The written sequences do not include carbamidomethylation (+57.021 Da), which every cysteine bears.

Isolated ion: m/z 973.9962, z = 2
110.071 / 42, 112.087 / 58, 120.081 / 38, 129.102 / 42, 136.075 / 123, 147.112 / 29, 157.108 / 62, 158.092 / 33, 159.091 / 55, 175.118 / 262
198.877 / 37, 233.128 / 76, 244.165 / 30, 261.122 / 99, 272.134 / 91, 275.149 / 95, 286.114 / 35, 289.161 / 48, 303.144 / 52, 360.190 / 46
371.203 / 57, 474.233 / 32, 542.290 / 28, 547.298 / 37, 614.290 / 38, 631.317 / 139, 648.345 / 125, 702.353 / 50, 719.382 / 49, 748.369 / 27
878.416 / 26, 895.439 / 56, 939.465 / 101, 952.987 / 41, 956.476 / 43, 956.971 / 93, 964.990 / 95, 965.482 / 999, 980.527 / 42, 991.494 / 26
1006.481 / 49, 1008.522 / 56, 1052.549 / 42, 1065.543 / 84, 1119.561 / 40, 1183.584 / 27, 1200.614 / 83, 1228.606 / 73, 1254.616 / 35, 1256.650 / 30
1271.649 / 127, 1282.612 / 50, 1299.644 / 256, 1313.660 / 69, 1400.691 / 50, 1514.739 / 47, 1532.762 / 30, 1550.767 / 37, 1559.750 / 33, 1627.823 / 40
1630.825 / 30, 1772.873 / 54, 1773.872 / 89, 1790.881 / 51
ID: RYLNSGGFIGYAPYVNR
Certainty: almost certain, 99%
Formula: C90H131N25O24
Theoretical neutral mass: 1945.9799 Da
Explained intensity: 82%
Backbone bonds with an ion: 14 of 16
Species: Homo sapiens
Peak identities:
175.12 → y1
289.16 → y2
648.35 → y5
719.38 → y6
939.47 → y8
1052.55 → y9
1313.66 → y12
1400.69 → y13
1514.74 → y14
1627.82 → y15
1790.88 → y16
547.30 → b4
748.37 → b7
895.44 → b8
1008.52 → b9
1065.54 → b10
1228.61 → b11
1299.64 → b12
1559.75 → b14
1772.87 → b16
157.11 → y1-H2O
158.09 → y1-NH3
272.13 → y2-NH3
371.20 → y3-NH3
631.32 → y5-NH3
702.35 → y6-NH3
303.14 → b2-NH3
878.42 → b8-NH3
991.49 → b9-NH3
1282.61 → b12-NH3
980.53 → a9
1200.61 → a11
1271.65 → a12
964.99 → prec-H2O^2+
965.48 → prec-NH3^2+
233.13 → internal PY-CO
261.12 → internal PY
360.19 → internal PYV
474.23 → internal PYVN
112.09 → Imm-R-NH3
120.08 → Imm-F
136.08 → Imm-Y
1773.87 → b16 M+1

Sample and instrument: The sample is from Homo sapiens. Recorded for this sample: strain: HEK293; material: cells; extract: total proteome; method: SILAC labelling; fraction: 08. Enzyme used for proteolysis: trypsin. Tandem mass spectra were obtained by HCD.